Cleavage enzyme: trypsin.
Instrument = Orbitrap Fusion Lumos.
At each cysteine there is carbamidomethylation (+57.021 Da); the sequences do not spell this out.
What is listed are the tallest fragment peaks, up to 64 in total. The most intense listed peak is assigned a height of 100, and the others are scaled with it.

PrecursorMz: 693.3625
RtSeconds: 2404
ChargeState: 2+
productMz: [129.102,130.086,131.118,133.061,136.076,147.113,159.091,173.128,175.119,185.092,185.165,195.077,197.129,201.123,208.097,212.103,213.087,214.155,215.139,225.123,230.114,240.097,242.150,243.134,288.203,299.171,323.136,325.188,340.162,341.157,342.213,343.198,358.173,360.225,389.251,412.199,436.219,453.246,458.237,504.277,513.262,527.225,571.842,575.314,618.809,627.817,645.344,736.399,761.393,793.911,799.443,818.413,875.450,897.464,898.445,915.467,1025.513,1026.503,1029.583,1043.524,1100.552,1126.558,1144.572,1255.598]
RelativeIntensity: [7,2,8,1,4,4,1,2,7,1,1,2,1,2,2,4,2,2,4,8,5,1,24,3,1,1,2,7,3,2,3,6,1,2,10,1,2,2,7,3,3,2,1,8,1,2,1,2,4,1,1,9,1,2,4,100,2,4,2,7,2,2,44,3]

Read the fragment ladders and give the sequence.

Taking the precursor at m/z 693.3625 with its charge of 2+, we get a neutral mass of 1384.710 Da.

y series | from C-terminus | start H2O + H+ (19.018):
y1 175.119: +156.101 = R
y2 288.203: +113.084 = L/I
y3 389.251: +101.048 = T
y4 504.277: +115.026 = perhaps D
y5 575.314: +71.037 = A
y6 761.393: +186.079 = W
y7 818.413: +57.020 = G
y8 915.467: +97.054 = P
y9 1043.524: +128.057 = Q
y10 1144.572: +101.048 = T
MH+ - last y ion: 241.15 = possibly L/I + Q

Here is the b series, read from the N-terminus and starting from a proton (1.007):
b2 242.150: +241.143 = possibly L/I + Q
b3 343.198: +101.048 = T

Partial sequence: <gap 241.143>TQPGWA<gap 115.026>TLR. Any L could be I.

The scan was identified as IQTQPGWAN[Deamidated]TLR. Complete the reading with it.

The gap of 241.143 is IQ, calculated 241.143.
The gap of 115.026 is N[Deamidated], calculated 115.027.
Calculated mass 1384.710 Da; observed 1384.710 Da.

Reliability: 99%
Identified fragments: [(159.091, "W immonium"), (175.119, "y1+"), (197.129, "internal TL-H2O"), (212.103, "internal QT-H2O"), (214.155, "a2+"), (215.139, "internal TL"), (225.123, "b2-NH3+"), (230.114, "internal QT"), (242.150, "b2+"), (288.203, "y2+"), (325.188, "b3-H2O+"), (340.162, "internal QTQ-H2O"), (343.198, "b3+"), (358.173, "internal QTQ"), (389.251, "y3+"), (412.199, "internal PGWA"), (453.246, "b4-H2O+"), (458.237, "y8++"), (504.277, "y4+"), (513.262, "y9-H2O++"), (527.225, "internal PGWAN[Deamidated]"), (575.314, "y5+"), (627.817, "y11-H2O++"), (761.393, "y6+"), (818.413, "y7+"), (897.464, "y8-H2O+"), (898.445, "y8-NH3+"), (915.467, "y8+"), (1025.513, "y9-H2O+"), (1026.503, "y9-NH3+"), (1043.524, "y9+"), (1126.558, "y10-H2O+"), (1144.572, "y10+"), (1255.598, "y11-NH3+")]